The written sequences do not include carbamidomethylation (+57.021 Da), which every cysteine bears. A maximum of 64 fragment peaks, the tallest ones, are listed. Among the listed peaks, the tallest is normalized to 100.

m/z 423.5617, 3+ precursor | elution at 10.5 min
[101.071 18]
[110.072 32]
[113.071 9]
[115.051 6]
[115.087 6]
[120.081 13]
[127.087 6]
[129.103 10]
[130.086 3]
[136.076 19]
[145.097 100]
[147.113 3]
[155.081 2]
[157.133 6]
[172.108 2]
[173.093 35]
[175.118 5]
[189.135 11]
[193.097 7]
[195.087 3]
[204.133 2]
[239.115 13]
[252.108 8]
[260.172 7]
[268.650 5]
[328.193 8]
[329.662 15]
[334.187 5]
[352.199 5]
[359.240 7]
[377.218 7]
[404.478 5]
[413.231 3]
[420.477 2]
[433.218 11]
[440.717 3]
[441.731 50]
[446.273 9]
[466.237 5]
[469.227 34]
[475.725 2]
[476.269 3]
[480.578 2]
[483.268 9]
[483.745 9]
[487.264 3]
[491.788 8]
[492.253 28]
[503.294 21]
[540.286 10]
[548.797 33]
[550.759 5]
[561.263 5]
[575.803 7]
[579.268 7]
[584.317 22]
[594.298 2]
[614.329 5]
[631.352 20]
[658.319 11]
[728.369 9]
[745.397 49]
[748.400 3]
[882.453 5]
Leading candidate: TALTHNQGSVAR[Methyl] (prob. 0.99)
PTMs: methylation on R12
Calculated monoisotopic mass: 1267.6633 Da
Share of listed intensity explained: 69%
Bond coverage: 11 of 11
Taxon: Homo sapiens
Observed mass: 1267.663 Da
Residues whose order the peaks leave open: none
Peak assignments: 145.097 a2; 441.731 y8++; 745.397 y7; 173.093 b2; 548.797 y10++; 110.072 imm H; 492.253 y9++; 584.317 y11++; 503.294 y5; 631.352 y6; 101.071 imm Q; 239.115 int. TH; 433.218 y8-NH3++; 189.135 y1; 540.286 y10-NH3++; 483.745 y9-NH3++; 446.273 y4; 728.369 y7-NH3; 252.108 int. HN; 575.803 y11-NH3++; 359.240 y3; 260.172 y2; 882.453 y8; 334.187 int. LTH-H2O; 614.329 y6-NH3; 352.199 int. LTH; 172.108 y1-NH3; 155.081 b2-H2O

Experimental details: Species: Homo sapiens. Urea lysis, reduction, alkylation, trypsin digestion, C18 desalting; immunoaffinity enrichment (MethylScan) with mono-methyl, asymmetric and symmetric dimethyl arginine motif antibodies; STAGE tip cleanup, secondary trypsin digest; label-free LC-MS/MS on Orbitrap Fusion Lumos. The digesting enzyme was trypsin. Fragmentation method: HCD.